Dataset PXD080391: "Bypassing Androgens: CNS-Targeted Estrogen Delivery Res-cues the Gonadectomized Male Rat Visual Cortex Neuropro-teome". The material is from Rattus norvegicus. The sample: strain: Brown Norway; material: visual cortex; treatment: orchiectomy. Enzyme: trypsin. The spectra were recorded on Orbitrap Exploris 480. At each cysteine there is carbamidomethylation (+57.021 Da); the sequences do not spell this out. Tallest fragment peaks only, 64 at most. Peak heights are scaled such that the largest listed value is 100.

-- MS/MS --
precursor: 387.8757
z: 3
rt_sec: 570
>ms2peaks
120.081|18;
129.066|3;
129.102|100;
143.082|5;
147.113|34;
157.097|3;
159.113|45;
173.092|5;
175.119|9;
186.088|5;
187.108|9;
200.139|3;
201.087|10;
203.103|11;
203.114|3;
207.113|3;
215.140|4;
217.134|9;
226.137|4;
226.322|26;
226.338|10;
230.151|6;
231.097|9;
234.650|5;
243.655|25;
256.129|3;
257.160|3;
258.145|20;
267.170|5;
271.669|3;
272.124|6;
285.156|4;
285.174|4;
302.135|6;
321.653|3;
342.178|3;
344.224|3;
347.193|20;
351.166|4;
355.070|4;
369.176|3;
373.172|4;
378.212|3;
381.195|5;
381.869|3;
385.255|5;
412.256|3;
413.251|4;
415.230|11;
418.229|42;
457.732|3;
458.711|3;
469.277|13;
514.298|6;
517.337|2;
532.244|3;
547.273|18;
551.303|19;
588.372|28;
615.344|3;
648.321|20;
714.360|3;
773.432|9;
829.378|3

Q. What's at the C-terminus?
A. K (lysine).

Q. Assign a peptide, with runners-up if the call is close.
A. TKQGVTEAAEK - 0.99

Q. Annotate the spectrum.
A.
mz,ion
129.102,y1-H2O
147.113,y1
230.151,b2
258.145,y2-H2O
272.124,int(EAA)
285.156,int(QGV)
302.135,int(TEA)
347.193,y3
373.172,int(TEAA)
381.869,precursor-H2O^3
413.251,int(KQGV)
415.230,b4
418.229,y4
457.732,y9-H2O^2
514.298,b5
547.273,y5
615.344,b6
648.321,y6

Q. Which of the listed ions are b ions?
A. b2, b4, b5 and b6.

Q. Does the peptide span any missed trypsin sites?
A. 1, located after K2.